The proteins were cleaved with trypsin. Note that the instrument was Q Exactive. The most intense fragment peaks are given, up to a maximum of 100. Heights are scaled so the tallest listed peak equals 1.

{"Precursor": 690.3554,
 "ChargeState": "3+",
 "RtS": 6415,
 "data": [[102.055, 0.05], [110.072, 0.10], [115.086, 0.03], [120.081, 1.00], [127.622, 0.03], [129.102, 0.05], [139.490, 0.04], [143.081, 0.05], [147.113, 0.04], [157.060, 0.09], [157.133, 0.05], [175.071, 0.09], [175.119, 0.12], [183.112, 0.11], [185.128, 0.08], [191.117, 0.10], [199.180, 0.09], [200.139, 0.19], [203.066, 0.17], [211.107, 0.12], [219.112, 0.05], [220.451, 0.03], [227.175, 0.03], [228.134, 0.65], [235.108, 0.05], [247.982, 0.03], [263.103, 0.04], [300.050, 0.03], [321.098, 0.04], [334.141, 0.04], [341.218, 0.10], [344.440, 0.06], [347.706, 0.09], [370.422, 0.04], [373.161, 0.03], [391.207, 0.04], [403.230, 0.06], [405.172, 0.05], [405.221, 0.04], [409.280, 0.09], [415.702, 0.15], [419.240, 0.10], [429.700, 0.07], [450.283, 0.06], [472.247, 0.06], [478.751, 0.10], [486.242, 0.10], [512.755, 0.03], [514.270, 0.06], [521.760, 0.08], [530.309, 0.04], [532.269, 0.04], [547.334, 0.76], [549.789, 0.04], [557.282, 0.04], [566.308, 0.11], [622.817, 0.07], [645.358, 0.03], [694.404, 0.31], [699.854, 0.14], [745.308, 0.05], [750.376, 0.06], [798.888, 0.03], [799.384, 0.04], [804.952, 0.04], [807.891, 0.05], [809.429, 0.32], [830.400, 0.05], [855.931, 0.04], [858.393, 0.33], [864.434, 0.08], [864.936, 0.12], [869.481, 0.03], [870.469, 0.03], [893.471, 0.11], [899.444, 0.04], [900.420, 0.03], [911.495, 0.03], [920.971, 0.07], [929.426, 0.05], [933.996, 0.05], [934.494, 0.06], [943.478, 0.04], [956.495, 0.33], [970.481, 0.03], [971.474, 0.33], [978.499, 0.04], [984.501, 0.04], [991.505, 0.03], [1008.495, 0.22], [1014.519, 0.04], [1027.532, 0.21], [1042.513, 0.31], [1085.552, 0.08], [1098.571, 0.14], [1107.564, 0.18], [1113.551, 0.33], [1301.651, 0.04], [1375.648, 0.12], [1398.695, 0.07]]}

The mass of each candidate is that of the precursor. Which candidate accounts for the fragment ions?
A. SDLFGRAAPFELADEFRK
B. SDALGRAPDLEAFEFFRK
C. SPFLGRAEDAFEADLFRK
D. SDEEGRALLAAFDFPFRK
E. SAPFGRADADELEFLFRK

Best fit: D
The b and y ion matches total 5 for A, 8 for B, 3 for C, 29 for D and 3 for E.

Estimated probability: 99%
Ions assigned: 102.055 = Imm-E, 115.086 = int(AA-CO), 120.081 = Imm-F, 129.102 = y1-H2O, 143.081 = int(AA), 147.113 = y1, 157.133 = int(AL-CO), 175.071 = a2, 185.128 = int(AL), 191.117 = int(AF-CO), 199.180 = int(LL-CO), 203.066 = b2, 219.112 = int(AF), 227.175 = int(LL), 235.108 = int(FD-CO), 263.103 = int(FD), 334.141 = int(AFD), 347.706 = y5^2+, 373.161 = b7^2+, 405.221 = y6^2+, 429.700 = b8^2+, 450.283 = y3, 478.751 = y7^2+, 486.242 = b9^2+, 512.755 = b10-H2O^2+, 514.270 = y8^2+, 521.760 = b10^2+, 530.309 = y4-NH3, 547.334 = y4, 549.789 = y9^2+, 557.282 = b11^2+, 694.404 = y5, 745.308 = b7, 804.952 = y14^2+, 809.429 = y6, 830.400 = a8, 858.393 = b8, 869.481 = y15^2+, 933.996 = y16^2+, 934.494 = y16^2+ M+1, 943.478 = a9, 956.495 = y7, 971.474 = b9, 991.505 = y17^2+, 1014.519 = a10, 1027.532 = y8, 1042.513 = b10, 1085.552 = a11, 1098.571 = y9, 1113.551 = b11, 1375.648 = b13
Another precursor seems to contribute: INIIDTPGHVDFTIEVER, 3+, precursor 690.03. Ions: 175.119 = y1, 228.134 = b2, 341.218 = b3, 403.230 = y3, 532.269 = y4, 645.358 = y5, 893.471 = y7, 1008.495 = y8, 1107.564 = y9, 1301.651 = y11, 1398.695 = y12